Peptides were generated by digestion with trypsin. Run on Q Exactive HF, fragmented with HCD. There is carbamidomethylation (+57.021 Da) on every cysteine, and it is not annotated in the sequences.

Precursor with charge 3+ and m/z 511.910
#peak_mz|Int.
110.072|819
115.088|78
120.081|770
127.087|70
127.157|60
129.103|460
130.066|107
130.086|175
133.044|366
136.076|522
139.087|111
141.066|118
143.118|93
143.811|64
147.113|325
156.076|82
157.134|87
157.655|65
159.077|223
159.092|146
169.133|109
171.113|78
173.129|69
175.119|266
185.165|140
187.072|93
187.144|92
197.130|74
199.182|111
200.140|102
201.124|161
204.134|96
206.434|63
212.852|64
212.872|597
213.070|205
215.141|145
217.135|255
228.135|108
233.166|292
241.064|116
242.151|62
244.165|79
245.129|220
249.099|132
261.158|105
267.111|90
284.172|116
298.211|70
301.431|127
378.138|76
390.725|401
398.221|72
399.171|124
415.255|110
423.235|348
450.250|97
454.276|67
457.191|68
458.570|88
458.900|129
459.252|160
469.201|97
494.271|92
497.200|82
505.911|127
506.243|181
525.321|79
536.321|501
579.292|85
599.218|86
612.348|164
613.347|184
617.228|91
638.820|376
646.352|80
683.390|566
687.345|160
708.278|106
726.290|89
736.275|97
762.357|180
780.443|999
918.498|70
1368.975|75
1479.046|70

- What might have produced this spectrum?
  CPTEEHPFIFTR
Estimated confidence: 99%

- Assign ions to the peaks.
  {"y(1)": 175.119, "y(3)": 423.235, "y(4)": 536.321, "y(5)": 683.390, "y(6)": 780.443, "y(6)++": 390.725, "y(7)++": 459.252, "y(10)++": 638.820, "y(11)++": 687.345, "y(11)+++": 458.570, "b(5)": 617.228, "y(7)-H2O++": 450.250, "y(9)-H2O++": 579.292, "b(5)-H2O": 599.218, "b(6)-H2O": 736.275, "a(1)": 133.044, "p-H2O+++": 505.911, "int PF-CO": 217.135, "int FI-CO": 233.166, "int PF": 245.129, "int EH-H2O": 249.099, "int FI": 261.158, "int EH": 267.111, "int PTEE": 457.191, "int TEEH": 497.200, "immonium H": 110.072, "immonium F": 120.081, "y(11)+++ isotope": 458.900, "p-H2O+++ isotope": 506.243}